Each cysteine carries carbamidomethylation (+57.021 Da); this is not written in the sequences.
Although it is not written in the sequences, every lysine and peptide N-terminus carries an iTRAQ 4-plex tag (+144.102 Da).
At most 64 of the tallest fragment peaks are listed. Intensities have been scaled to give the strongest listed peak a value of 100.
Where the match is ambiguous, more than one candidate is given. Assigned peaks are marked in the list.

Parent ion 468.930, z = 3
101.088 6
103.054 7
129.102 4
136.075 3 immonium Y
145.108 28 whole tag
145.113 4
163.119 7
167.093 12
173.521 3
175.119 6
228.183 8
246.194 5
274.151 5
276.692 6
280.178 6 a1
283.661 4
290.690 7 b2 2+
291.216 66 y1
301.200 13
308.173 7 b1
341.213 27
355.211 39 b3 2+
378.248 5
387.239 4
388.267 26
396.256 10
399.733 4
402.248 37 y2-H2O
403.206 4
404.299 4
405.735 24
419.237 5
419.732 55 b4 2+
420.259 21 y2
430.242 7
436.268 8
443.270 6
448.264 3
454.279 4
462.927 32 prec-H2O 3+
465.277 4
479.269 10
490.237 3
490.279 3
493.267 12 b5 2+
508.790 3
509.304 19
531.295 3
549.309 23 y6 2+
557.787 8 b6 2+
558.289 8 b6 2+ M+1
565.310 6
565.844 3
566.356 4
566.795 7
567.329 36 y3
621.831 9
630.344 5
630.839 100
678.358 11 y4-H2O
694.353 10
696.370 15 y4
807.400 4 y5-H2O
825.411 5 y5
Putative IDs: {"YKEEFEK": "99%"}
Modifications: only the fixed ones
Elemental formula: C57[13C]9H101N12[15N]3O18
Theoretical neutral mass: 1403.7662 Da
Matched intensity: 50%
Protein: LIM and SH3 domain protein 1 (LASP1, Q14847)
Observed mass: 1403.768 Da

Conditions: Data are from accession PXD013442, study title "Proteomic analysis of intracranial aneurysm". Material from Homo sapiens was analysed. Experimental condition: material: brain vessel tissue; groups in itraq mix: control and three intracranial aneurysm subgroups (pooled). Proteolytic enzyme: trypsin. The peptide ions were fragmented by HCD; the mass spectrometer was LTQ Orbitrap.